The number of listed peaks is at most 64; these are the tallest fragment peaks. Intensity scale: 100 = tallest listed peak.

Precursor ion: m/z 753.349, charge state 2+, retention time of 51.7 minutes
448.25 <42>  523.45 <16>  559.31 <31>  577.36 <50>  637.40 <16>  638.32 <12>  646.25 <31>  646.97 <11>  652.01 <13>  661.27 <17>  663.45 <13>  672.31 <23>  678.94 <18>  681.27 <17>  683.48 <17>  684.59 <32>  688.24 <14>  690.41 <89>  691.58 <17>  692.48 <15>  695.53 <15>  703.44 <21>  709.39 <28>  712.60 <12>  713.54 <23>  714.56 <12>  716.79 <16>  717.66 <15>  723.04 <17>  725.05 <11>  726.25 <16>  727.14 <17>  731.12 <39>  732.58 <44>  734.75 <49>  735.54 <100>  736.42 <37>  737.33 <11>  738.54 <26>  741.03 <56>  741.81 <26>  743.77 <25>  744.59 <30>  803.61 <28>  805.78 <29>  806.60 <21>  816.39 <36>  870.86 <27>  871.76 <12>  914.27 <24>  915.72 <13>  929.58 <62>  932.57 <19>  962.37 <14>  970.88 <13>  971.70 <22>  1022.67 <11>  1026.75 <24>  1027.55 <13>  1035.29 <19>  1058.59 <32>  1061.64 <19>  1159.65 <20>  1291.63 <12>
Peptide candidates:
* DVTEEELLETGDR	99%
Mods: none | Theoretical neutral mass: 1504.6893 Da | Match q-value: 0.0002 | Neutral mass: 1504.683 Da | Residues the ladder does not order: D1-V2, T3-E4, G11-R13
Annotation:
y4	448.25
y5 +E	577.36
y6 +L	690.41
y7 +L	803.61
y8 +E	932.57
y9 +E	1061.64
y11 +TE	1291.63
y11^2+	646.25
b6	703.44
b7 +L	816.39
b8 +L	929.58
b9 +E	1058.59
b10 +T	1159.65
y5-H2O	559.31
precursor-H2O^2+	744.59
y6 isotope	691.58

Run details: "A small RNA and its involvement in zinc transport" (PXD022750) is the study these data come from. Species: Haloferax volcanii. Sample details: strain: H66; genotype: wild type; material: cells; extract: cytosolic fraction; medium: Hv-Ca medium with uracil; time: exponential phase (OD650 0.6-0.74). Digestion of the proteins employed trypsin. The fragmentation method was CID, and the measurements were made on LTQ Orbitrap Velos. The fragment scans are low resolution (about ±0.5 m/z).